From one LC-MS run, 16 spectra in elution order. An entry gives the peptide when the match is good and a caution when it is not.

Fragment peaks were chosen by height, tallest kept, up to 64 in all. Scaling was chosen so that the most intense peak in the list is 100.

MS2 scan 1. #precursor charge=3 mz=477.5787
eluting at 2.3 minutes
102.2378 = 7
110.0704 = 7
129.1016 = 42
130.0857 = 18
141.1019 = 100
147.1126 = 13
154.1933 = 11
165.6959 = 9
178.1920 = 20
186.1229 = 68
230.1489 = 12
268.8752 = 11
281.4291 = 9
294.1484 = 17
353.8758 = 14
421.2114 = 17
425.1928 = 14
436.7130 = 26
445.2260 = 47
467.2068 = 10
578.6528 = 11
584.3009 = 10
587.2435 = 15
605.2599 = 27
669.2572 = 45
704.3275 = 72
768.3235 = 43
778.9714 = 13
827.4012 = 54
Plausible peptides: none found

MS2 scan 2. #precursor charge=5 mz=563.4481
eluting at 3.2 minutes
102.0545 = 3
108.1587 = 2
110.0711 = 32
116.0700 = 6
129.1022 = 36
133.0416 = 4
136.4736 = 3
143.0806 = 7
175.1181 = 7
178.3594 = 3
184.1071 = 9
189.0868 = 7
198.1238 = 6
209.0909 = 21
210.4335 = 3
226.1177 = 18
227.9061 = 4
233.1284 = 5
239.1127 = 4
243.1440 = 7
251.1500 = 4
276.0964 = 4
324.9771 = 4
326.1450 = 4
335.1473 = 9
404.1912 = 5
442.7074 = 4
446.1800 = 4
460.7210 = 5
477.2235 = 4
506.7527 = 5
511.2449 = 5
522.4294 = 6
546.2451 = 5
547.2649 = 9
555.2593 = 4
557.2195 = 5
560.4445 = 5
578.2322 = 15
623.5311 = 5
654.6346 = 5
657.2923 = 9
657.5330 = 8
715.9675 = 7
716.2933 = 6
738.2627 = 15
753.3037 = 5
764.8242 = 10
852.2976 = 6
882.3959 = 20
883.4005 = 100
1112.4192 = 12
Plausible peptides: {"STHLTEHQNTHTGEKPYNC(cam)NEC(cam)R": 0.90}
Fragment ions: 102.0545 [immonium E]; 110.0711 [immonium H]; 133.0416 [immonium C(cam)]; 175.1181 [y1]; 189.0868 [b2]; 326.1450 [b3]; 335.1473 [y2]; 446.1800 [y3-H2O]; 578.2322 [y4]; 654.6346 [b17+++]; 738.2627 [y5]; 852.2976 [y6]; 1112.4192 [y8]

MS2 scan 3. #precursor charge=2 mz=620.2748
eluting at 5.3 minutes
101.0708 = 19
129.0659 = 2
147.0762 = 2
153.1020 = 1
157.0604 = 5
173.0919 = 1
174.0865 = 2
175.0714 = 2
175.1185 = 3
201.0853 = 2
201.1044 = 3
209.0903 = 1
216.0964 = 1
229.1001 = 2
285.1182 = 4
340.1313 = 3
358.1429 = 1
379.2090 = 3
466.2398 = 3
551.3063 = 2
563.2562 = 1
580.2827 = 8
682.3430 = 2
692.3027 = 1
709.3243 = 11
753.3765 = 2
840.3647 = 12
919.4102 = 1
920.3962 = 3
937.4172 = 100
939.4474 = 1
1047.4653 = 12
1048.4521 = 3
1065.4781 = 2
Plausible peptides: unidentified

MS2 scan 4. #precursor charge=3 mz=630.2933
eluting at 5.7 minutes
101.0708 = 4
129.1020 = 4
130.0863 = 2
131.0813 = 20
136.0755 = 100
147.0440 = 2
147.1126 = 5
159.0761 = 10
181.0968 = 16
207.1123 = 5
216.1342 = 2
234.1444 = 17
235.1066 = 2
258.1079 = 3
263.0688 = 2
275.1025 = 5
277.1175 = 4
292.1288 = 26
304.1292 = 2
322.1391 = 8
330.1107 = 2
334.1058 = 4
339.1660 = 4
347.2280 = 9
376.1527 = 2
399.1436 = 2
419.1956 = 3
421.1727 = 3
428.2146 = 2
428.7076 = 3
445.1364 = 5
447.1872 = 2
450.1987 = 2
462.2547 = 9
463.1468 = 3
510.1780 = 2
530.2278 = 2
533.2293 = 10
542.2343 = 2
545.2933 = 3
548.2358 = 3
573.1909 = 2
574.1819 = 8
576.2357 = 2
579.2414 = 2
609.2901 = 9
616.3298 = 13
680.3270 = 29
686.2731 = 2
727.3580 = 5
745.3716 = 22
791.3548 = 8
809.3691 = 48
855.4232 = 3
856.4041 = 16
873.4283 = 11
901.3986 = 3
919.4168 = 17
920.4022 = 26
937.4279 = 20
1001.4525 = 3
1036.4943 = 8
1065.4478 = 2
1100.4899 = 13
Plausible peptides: unassigned

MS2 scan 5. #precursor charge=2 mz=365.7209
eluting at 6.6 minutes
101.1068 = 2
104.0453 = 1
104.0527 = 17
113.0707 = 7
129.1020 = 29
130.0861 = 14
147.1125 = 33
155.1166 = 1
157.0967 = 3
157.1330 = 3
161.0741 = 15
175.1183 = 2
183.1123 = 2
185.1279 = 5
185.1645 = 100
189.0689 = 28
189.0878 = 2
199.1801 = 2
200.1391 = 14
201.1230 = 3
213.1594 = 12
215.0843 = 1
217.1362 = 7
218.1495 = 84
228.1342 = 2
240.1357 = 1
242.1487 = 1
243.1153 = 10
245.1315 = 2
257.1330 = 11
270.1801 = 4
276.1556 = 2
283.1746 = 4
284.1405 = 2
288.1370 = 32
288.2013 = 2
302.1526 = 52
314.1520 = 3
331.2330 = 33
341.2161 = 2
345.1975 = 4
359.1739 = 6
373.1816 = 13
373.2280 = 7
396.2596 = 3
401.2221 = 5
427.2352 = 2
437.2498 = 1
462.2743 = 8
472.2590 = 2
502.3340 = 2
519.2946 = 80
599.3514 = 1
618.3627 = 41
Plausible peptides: not identified

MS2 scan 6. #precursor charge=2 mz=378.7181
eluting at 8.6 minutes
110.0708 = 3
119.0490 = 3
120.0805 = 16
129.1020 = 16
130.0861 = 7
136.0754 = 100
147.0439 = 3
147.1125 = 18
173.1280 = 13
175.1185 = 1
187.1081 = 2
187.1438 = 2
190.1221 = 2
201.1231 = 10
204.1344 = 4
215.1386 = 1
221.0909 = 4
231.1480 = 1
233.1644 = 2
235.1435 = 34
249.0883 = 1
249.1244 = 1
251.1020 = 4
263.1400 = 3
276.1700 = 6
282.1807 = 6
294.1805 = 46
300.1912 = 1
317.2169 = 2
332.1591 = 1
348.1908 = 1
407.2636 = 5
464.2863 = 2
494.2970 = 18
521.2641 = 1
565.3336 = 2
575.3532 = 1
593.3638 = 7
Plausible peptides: no confident match

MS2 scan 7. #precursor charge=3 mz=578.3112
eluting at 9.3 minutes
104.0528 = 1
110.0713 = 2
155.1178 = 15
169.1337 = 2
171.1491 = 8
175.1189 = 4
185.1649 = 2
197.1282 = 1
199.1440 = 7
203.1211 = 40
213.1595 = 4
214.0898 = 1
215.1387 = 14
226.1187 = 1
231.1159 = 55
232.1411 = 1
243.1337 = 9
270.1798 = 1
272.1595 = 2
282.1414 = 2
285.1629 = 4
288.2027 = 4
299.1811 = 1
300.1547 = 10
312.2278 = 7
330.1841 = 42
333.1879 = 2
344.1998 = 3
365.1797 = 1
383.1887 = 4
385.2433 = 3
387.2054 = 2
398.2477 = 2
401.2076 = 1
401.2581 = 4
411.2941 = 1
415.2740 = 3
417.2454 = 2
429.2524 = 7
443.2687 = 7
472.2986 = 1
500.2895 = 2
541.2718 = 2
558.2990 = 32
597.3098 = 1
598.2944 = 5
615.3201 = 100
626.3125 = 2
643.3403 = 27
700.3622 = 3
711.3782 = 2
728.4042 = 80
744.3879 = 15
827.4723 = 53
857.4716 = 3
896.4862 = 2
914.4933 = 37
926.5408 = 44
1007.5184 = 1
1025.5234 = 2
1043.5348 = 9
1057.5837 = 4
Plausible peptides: unknown

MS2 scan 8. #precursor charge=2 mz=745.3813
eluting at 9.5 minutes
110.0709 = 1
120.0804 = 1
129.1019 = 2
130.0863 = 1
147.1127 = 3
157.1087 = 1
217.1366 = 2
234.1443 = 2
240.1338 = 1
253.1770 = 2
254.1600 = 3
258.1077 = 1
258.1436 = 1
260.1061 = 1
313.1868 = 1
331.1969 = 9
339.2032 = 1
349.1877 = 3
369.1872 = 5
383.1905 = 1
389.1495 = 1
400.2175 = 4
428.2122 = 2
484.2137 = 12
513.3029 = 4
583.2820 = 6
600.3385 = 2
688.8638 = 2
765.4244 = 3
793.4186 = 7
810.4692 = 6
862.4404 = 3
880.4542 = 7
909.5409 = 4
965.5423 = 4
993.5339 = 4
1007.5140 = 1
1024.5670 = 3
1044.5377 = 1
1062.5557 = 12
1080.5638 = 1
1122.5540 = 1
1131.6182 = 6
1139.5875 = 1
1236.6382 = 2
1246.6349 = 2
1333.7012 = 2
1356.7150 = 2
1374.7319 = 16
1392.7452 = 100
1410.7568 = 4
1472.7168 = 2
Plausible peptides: no confident match

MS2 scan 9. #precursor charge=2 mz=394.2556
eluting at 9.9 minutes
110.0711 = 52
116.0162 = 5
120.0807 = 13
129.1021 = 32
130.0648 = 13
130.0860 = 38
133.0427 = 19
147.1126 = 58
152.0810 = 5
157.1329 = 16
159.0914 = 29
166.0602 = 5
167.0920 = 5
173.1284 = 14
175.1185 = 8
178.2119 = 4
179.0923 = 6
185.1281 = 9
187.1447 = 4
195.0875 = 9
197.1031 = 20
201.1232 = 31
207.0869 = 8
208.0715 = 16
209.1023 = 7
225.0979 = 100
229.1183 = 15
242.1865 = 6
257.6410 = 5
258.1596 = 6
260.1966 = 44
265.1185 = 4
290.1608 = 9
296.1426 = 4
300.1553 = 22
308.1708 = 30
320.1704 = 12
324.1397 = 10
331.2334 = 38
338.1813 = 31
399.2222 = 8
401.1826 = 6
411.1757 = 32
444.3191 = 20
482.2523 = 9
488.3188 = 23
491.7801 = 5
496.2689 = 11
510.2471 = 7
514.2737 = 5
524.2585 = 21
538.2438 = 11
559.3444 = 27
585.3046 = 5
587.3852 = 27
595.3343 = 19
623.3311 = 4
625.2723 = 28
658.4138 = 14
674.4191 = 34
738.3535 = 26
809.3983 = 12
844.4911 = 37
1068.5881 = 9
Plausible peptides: {"LSVSLLR": 0.60}
Fragment ions: 173.1284 [a2]; 175.1185 [y1]; 201.1232 [b2]; 488.3188 [y4]; 587.3852 [y5]; 674.4191 [y6]
Probable second peptide in the scan: LSHWVDIALK [z=3] - 147.1126 [y1]; 260.1966 [y2]; 331.2334 [y3]; 338.1813 [b3]; 444.3191 [y4]; 524.2585 [b4]; 559.3444 [y5]; 623.3311 [b5]; 658.4138 [y6]; 738.3535 [b6]; 844.4911 [y7]; 1068.5881 [y9]

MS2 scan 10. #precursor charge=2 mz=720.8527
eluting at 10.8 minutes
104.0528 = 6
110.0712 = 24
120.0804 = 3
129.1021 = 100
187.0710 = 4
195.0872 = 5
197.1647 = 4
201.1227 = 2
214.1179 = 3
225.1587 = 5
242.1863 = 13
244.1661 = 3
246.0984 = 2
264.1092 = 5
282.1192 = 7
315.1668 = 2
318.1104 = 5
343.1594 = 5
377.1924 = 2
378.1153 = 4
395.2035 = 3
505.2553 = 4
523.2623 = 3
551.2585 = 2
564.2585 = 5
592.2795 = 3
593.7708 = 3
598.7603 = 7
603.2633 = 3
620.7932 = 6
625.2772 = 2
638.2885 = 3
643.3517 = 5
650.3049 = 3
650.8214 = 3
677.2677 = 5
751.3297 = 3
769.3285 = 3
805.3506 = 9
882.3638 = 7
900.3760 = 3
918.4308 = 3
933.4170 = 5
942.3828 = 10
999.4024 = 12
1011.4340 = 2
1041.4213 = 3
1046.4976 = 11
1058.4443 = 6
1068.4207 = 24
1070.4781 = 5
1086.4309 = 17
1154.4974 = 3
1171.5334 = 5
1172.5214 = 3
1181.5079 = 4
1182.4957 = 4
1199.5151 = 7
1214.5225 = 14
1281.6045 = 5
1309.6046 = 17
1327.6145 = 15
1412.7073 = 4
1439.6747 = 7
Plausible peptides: unidentified

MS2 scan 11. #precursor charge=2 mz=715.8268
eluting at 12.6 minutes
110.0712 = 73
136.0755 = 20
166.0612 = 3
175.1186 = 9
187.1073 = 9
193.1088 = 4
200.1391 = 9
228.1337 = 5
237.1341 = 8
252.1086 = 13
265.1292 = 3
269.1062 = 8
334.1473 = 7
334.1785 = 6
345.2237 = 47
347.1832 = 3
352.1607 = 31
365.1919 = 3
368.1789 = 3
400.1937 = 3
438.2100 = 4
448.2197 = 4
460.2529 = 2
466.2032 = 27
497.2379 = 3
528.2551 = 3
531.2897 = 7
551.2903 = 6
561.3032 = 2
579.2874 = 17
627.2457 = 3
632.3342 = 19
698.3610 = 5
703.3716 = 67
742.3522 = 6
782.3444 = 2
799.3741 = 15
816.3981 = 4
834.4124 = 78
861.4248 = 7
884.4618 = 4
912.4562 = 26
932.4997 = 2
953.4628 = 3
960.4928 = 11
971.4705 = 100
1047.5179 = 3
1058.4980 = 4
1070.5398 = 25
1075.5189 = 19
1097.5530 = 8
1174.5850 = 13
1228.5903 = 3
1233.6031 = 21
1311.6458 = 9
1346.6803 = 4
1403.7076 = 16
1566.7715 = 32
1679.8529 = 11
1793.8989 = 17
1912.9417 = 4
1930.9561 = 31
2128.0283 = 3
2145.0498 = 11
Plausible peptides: no peptide assigned

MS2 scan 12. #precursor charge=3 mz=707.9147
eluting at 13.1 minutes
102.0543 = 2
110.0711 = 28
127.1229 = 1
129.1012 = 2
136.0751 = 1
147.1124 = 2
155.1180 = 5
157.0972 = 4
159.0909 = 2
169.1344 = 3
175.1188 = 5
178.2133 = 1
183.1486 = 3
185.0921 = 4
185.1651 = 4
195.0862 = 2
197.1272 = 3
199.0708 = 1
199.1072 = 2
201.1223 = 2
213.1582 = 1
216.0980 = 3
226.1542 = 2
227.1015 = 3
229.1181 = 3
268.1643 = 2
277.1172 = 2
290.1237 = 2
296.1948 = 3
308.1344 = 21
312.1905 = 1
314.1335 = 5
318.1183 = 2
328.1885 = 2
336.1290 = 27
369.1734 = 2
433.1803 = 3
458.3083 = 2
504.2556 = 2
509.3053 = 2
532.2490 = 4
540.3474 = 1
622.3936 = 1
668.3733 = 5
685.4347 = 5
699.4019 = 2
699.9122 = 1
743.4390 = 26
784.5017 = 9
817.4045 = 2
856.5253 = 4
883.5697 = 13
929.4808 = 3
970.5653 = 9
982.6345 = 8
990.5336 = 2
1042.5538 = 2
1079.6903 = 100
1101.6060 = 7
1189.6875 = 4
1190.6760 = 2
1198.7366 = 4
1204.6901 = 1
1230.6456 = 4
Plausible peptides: unassigned

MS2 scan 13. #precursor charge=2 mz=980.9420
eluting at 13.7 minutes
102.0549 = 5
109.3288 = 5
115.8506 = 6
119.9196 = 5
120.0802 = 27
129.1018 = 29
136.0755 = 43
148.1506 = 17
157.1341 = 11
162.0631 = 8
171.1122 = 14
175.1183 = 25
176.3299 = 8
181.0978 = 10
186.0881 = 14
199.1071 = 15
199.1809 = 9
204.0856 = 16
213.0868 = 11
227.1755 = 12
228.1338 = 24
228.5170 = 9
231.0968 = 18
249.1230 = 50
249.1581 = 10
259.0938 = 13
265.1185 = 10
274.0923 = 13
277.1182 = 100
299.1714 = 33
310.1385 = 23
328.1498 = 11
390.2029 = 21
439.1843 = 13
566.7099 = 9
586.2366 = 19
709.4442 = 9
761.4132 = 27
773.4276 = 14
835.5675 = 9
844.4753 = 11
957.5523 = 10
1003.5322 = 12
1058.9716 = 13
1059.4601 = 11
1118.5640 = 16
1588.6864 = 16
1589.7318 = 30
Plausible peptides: none found

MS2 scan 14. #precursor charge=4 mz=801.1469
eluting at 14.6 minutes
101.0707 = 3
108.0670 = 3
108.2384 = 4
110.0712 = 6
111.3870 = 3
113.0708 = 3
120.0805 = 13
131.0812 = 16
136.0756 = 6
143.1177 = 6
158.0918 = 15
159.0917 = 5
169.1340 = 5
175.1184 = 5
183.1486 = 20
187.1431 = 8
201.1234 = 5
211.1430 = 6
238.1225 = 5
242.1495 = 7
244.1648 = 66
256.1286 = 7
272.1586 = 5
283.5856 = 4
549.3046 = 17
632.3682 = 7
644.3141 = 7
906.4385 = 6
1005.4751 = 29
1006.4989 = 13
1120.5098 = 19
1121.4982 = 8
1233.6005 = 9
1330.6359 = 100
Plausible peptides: no confident match

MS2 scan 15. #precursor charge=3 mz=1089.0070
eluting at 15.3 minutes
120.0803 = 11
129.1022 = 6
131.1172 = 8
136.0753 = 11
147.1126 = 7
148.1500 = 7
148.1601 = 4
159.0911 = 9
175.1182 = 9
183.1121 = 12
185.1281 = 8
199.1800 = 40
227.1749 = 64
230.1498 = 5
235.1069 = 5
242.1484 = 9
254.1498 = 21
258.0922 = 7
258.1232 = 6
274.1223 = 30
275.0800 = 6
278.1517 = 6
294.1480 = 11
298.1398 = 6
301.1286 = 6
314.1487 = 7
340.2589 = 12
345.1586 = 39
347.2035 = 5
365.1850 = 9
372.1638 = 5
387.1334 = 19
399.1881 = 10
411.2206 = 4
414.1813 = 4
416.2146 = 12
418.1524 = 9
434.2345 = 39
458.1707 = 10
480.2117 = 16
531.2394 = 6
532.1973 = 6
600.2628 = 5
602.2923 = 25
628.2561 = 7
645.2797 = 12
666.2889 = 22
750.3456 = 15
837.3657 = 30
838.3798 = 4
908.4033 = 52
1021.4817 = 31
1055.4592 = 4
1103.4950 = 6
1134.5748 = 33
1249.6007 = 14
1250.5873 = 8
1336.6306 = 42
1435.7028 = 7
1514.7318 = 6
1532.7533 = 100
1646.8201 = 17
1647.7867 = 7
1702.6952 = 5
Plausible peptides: no reliable match

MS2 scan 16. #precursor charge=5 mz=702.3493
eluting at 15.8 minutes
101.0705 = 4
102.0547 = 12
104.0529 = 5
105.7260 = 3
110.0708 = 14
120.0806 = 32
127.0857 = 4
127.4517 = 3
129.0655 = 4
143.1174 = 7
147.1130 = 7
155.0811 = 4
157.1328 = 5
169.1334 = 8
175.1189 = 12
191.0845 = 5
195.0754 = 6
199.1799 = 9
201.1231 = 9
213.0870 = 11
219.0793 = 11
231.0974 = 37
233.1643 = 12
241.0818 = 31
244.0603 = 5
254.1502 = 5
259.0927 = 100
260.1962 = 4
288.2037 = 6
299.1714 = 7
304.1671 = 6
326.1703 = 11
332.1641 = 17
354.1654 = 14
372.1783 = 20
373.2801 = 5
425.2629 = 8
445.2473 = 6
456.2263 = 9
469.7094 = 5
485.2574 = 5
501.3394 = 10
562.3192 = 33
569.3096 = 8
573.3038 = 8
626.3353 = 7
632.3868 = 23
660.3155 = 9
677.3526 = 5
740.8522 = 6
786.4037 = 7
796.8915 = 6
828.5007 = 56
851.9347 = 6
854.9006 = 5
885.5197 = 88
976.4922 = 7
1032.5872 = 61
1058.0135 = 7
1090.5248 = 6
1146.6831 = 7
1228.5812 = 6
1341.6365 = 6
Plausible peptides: unidentified

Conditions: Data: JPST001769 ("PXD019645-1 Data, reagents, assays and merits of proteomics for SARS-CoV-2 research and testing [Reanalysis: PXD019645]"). Proteins were proteolysed with trypsin. Source instrument: Orbitrap Fusion Lumos.